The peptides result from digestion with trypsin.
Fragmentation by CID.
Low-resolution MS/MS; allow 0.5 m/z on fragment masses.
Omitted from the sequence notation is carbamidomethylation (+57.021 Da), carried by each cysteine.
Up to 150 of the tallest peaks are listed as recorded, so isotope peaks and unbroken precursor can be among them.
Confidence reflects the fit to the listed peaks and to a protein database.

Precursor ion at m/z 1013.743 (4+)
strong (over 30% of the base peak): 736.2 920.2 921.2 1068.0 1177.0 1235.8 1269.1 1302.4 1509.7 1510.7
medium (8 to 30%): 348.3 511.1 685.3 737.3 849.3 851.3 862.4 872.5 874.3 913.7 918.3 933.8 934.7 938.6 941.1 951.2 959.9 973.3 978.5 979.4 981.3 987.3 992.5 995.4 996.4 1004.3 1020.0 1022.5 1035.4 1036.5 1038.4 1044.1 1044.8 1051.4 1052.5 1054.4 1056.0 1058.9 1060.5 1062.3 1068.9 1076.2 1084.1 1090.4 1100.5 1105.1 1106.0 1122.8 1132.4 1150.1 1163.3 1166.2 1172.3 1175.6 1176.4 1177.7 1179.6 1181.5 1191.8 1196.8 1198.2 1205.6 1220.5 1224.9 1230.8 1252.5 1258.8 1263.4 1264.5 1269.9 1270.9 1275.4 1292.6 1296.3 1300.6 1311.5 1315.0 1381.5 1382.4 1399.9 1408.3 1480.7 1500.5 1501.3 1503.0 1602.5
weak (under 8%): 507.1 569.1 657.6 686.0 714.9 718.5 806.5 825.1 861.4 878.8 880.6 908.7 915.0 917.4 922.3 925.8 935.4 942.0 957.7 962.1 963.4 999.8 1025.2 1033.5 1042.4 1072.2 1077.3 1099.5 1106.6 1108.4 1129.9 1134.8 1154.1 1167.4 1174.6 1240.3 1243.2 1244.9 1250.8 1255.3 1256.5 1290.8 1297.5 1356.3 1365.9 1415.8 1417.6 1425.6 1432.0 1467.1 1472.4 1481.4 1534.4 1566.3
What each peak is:
348.3: y3
511.1: y4
874.3: y7
987.3: y8
1100.5: y9
1300.6: y11
872.5: y15++
1235.8: b32+++
Candidate: PEEVHHGEEEVETFAFQAEIAQLMSLIIN(deam)TFYSNK
P(correct): 70%
Next best: PEEVHHGEEEVETFAFQAEIAQLMSLIINTFYSN(deam)K 10%; something unlisted 20%